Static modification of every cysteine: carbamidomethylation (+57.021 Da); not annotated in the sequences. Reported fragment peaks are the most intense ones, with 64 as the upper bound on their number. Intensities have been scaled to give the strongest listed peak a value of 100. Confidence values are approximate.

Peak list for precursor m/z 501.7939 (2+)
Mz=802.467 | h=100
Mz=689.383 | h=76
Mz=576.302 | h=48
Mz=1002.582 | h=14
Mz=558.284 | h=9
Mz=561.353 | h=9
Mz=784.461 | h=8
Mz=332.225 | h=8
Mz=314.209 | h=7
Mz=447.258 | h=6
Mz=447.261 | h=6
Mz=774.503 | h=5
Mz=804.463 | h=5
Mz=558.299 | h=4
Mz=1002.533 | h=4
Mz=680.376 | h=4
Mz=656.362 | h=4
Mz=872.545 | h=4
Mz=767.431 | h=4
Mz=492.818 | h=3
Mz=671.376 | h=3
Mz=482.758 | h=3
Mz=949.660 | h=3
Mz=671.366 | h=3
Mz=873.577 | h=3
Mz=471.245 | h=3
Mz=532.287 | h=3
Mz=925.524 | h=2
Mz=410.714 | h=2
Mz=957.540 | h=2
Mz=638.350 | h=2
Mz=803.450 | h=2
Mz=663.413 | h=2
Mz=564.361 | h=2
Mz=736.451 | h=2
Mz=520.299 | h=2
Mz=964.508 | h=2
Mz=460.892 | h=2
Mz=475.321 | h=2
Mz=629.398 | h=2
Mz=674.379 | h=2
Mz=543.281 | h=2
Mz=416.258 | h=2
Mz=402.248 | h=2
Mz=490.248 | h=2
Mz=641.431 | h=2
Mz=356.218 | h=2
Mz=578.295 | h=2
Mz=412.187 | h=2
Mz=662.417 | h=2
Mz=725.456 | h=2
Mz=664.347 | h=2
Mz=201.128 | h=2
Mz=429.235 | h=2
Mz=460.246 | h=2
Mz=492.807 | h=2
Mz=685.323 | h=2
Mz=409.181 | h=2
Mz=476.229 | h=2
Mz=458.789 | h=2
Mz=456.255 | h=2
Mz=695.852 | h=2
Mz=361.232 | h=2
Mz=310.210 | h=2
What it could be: {"SLLIEDGKK": 0.99}
Cleavages seen: 5 of 8; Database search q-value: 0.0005; Precursor neutral mass: 1001.573 Da; Residues the ladder does not order: S1-L2, G7-K9
Assigned peaks: 314.209 [b3]; 332.225 [y3]; 356.218 [internal LIE]; 447.258 [y4]; 471.245 [internal LIED]; 558.284 [y5-H2O]; 576.302 [y5]; 671.366 [b6]; 671.376 [y6-H2O]; 689.383 [y6]; 784.461 [y7-H2O]; 802.467 [y7]; 1002.582 [precursor]

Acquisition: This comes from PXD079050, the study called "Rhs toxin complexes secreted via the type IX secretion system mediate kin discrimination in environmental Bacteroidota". The sample was obtained from Chryseobacterium nematophagum. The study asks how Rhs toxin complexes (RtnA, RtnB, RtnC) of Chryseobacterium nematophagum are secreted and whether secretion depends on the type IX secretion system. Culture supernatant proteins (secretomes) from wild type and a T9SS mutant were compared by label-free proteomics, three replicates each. Sample conditions: material: culture supernatant (secreted proteins); time: overnight culture; extract: TCA precipitation. Digestion of the proteins employed trypsin. The experiment used timsTOF HT as its mass spectrometer.